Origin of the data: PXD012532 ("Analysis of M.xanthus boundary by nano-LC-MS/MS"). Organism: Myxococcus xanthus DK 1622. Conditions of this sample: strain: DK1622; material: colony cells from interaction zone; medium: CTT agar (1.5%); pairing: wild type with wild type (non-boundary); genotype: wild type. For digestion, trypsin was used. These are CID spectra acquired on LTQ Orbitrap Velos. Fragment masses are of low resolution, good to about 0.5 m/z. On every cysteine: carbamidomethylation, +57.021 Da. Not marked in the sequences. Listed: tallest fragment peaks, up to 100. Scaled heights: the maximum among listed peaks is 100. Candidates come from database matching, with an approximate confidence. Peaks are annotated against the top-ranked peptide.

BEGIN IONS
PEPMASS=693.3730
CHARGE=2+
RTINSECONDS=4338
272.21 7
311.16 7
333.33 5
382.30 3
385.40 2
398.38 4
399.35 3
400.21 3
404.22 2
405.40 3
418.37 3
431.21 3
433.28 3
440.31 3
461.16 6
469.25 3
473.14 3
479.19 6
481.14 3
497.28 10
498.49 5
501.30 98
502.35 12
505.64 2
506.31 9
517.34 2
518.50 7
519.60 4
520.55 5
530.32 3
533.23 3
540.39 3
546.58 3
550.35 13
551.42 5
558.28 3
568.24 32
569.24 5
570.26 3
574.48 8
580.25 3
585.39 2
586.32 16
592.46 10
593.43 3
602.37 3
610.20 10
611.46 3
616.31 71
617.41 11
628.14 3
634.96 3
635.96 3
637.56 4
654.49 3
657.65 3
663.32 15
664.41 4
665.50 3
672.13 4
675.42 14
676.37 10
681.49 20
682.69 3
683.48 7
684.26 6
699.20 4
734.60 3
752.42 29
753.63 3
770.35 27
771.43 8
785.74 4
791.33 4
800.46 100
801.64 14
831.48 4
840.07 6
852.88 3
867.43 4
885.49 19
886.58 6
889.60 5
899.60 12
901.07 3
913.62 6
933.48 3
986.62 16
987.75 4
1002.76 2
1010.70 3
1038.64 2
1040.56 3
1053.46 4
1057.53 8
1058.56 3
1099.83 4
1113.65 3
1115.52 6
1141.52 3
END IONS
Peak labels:
333.33  y3 +SAR
404.22  y4 +A
501.30  y5 +P
616.31  y6 +D
800.46  y8 +LA
899.60  y9 +V
986.62  y10 +S
1057.53  y11 +A
586.32  b7
770.35  b9 +LA
885.49  b10 +D
1040.56  y11-NH3
311.16  b4-H2O
382.30  b5-H2O
469.25  b6-H2O
568.24  b7-H2O
681.49  b8-H2O
752.42  b9-H2O
867.43  b10-H2O
502.35  y5 M+1
569.24  b7-H2O M+1
617.41  y6 M+1
771.43  b9 M+1
801.64  y8 M+1
886.58  b10 M+1
987.75  y10 M+1
1058.56  y11 M+1
Possible sequences:
1. GASIASVLADPASAR | 99%
Precursor error: +0.3 ppm; Share of listed intensity explained: 62%; Bond coverage: 8 of 14; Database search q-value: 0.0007; Protein: TonB dependent receptor (MXAN_5023, Q1D2E5); Species: Myxococcus xanthus; Stretches of unproven order: G1-I4, L8-A9, S13-R15